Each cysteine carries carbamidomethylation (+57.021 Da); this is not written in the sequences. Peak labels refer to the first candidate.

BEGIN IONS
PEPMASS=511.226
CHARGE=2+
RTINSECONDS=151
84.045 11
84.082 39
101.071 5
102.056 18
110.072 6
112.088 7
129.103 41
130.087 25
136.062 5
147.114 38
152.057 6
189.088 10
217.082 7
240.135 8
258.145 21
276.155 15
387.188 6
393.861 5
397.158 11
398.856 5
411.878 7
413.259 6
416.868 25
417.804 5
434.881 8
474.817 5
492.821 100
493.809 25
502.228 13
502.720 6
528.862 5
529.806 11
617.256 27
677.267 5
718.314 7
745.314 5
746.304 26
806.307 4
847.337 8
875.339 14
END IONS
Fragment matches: 147.114 is y1+ +K | 276.155 is y2+ +E | 502.228 is b4+ | 617.256 is b5+ +D | 746.304 is b6+ +E | 875.339 is b7+ +E | 129.103 is y1-H2O+ | 130.087 is y1-NH3+ | 258.145 is y2-H2O+ | 387.188 is y3-H2O+ | 847.337 is y7-H2O+ | 502.720 is prec-NH3++ | 84.045 is Imm-E-H2O | 84.082 is Imm-K-NH3 | 102.056 is Imm-E | 112.088 is Imm-R-NH3
Potential peptides:
  RSEEDEEK, high, 99%
Modified residues: none
Molecular formula: C39H64N12O20
Theoretical neutral mass: 1020.4360 Da
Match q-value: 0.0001
Protein: Endoribonuclease Dicer (DICER1, Q9UPY3)
Location: 1791-1798
Species: Homo sapiens
Residues whose order the peaks leave open: R1-E4

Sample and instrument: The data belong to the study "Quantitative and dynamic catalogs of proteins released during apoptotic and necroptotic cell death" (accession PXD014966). The sample was taken from Homo sapiens. The study maps proteins released by human myeloid cells undergoing TNF-induced apoptosis or necroptosis using label-free proteomics in time-course experiments. These runs are total proteomes of cells treated with vehicle, a caspase inhibitor, or TNF plus a SMAC mimetic for 1 to 7 hours. Sample conditions: time: 7 h; method: label-free. Digestion was done with trypsin. Fragmentation was carried out by HCD.